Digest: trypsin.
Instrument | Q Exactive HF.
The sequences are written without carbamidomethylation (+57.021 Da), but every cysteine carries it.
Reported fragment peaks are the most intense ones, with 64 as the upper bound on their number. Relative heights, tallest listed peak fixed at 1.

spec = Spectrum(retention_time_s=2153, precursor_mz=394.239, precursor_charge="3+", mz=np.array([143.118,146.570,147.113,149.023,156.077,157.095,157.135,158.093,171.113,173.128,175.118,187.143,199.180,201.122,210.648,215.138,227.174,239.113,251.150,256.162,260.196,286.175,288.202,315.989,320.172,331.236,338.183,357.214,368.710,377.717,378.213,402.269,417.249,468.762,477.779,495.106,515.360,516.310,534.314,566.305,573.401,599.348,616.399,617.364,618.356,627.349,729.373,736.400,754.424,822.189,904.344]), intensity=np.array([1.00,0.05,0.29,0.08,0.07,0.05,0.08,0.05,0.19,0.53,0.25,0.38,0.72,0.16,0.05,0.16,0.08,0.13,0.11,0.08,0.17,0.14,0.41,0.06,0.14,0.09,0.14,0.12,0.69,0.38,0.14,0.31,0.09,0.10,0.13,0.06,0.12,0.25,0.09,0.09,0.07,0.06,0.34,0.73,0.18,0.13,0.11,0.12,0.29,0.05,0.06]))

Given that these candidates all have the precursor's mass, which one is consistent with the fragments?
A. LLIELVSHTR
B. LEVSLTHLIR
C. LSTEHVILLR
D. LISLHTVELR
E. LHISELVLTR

Answer: D

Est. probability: 0.99
Marked peaks: y1-NH3 = 158.093 | internal IS-CO = 173.128 | y1 = 175.118 | a2 = 199.180 | internal IS = 201.122 | b2 = 227.174 | internal HT = 239.113 | internal LH = 251.150 | y2 = 288.202 | internal SLH-H2O = 320.172 | internal SLH = 338.183 | y6-H2O 2+ = 368.710 | y6 2+ = 377.717 | y3 = 417.249 | y8-H2O 2+ = 468.762 | y8 2+ = 477.779 | y4 = 516.310 | y9 2+ = 534.314 | y5-H2O = 599.348 | y5 = 617.364 | y6-H2O = 736.400 | y6 = 754.424
Apparently also in the isolation window: GLTLAALK [z=2] - y1 = 147.113 | b2 = 171.113 | y2 = 260.196 | y3 = 331.236 | y4 = 402.269 | y5 = 515.360 | y6 = 616.399